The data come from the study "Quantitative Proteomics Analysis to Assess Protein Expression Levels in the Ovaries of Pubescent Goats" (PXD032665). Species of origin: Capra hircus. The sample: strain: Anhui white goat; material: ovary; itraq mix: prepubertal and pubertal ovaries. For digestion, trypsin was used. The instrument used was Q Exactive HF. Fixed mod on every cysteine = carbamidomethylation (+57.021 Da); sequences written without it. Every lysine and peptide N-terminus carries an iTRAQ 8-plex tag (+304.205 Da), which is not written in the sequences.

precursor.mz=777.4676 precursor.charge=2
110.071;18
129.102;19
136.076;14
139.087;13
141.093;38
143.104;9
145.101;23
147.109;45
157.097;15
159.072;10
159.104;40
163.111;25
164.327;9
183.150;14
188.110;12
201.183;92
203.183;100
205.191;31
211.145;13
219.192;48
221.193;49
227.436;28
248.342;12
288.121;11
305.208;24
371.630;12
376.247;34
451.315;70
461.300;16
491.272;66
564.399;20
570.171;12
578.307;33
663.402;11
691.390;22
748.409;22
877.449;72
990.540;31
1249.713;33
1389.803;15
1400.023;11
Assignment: ADSLGELIK
How sure: 99%
Other possibilities: nothing close
PTMs: only the fixed ones
Formula: C55[13C]14H120N16[15N]2O21
Theoretical neutral mass: 1552.9286 Da
Precursor mass error: -5.1 ppm
Explained intensity: 33%
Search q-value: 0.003
Order taken from the database: none
Annotation: 451.315 [y1] | 564.399 [y2] | 376.247 [b1] | 491.272 [b2] | 578.307 [b3] | 691.390 [b4] | 748.409 [b5] | 877.449 [b6] | 990.540 [b7] | 305.208 [intact tag]